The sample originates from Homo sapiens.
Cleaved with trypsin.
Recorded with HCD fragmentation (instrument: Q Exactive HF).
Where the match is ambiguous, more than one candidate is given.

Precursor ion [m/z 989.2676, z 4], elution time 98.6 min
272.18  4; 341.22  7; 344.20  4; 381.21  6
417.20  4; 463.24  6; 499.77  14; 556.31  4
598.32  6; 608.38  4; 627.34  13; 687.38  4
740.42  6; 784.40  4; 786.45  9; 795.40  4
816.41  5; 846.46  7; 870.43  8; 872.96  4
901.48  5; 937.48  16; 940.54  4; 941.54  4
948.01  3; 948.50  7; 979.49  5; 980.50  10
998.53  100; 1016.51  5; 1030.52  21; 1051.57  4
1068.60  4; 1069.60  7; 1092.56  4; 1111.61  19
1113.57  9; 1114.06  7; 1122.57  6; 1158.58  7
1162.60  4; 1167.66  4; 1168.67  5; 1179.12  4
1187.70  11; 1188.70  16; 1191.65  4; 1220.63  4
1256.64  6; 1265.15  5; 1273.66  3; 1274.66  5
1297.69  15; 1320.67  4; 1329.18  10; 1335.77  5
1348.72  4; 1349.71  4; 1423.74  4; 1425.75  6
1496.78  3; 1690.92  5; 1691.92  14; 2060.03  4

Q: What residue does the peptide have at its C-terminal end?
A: Lysine, i.e. K.

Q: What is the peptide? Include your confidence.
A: KNTPFLYDLVMTHALEWPSLTAQWLPDVTRPEGK (99%)

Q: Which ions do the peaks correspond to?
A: y9 998.53 | b17 2+ 1030.52 | y10 1111.61 | b16 2+ 937.48 | y11 1297.69 | y9 2+ 499.77 | b23 2+ 1329.18 | y9-H2O 980.50 | y7 786.45 | b19-H2O 2+ 1113.57 | b7-H2O 846.46 | b19-NH3 2+ 1114.06 | y17 2+ 13C 948.50 | y12 1425.75 | b22-NH3 2+ 1256.64 | int(PSLTAQ) 598.32 | b19 2+ 1122.57 | y8 901.48 | b14 2+ 816.41 | b22 2+ 1265.15 | b8 979.49 | b23-NH3 2+ 1320.67 | b20 2+ 1179.12 | b10 1191.65 | y10 2+ 556.31 | b12 1423.74 | y6 687.38 | b15 2+ 872.96 | b21-H2O 2+ 1220.63 | b3 344.20 | b17 2060.03 | b9 1092.56 | y13 1496.78 | y17 2+ 948.01

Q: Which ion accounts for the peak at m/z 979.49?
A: m/z 979.49 is labelled b8, which refers to the first 8 residues (KNTPFLYD), charge 1+.

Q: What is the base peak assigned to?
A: It is y9 at m/z 998.53: the last 9 residues (PDVTRPEGK), charge 1+.

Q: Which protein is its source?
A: Histone-binding protein RBBP4 (RBBP4, Q09028), residues 26 to 59.